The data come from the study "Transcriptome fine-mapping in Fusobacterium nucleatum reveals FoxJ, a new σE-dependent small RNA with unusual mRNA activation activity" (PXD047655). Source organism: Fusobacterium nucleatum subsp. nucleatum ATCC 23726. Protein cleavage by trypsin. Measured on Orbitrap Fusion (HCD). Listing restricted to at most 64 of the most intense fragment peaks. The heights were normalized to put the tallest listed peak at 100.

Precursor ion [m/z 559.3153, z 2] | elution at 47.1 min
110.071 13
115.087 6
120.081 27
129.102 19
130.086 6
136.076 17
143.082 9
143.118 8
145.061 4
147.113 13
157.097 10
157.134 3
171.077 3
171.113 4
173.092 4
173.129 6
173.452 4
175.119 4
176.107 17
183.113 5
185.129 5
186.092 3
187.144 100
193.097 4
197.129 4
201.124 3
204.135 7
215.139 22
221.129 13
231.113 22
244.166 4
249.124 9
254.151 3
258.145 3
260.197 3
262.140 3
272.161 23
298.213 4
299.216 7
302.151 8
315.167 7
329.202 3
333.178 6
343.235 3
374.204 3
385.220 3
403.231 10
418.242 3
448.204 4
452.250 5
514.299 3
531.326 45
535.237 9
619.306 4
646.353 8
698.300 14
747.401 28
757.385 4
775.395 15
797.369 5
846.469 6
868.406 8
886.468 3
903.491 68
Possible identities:
#1 TLGVTDIRDK	very strong
Molecular formula: C47H84N14O17
Monoisotopic mass: 1116.6139 Da
Error: +1.9 ppm
Matched intensity: 60%
Bond coverage: 8 of 9
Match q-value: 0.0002
Protein match: Peptidase M20 domain-containing protein 2 (amaA, D5RD34)
Measured neutral mass: 1116.616 Da
Peak identities: 129.102 is y1-18, 130.086 is y1-17, 143.118 is int. LG-28, 147.113 is y1, 157.097 is int. GV, 171.113 is int. LG, 173.129 is int. VT-28, 183.113 is int. VT-18, 187.144 is a2, 197.129 is b2-18, 201.124 is int. VT, 215.139 is b2, 244.166 is a3, 254.151 is b3-18, 258.145 is int. GVT, 262.140 is y2, 272.161 is b3, 315.167 is y5-17^2, 374.204 is y6^2, 385.220 is int. DIR, 418.242 is y3, 452.250 is y8^2, 514.299 is y4-17, 531.326 is y4, 646.353 is y5, 747.401 is y6, 846.469 is y7, 886.468 is y8-17, 903.491 is y8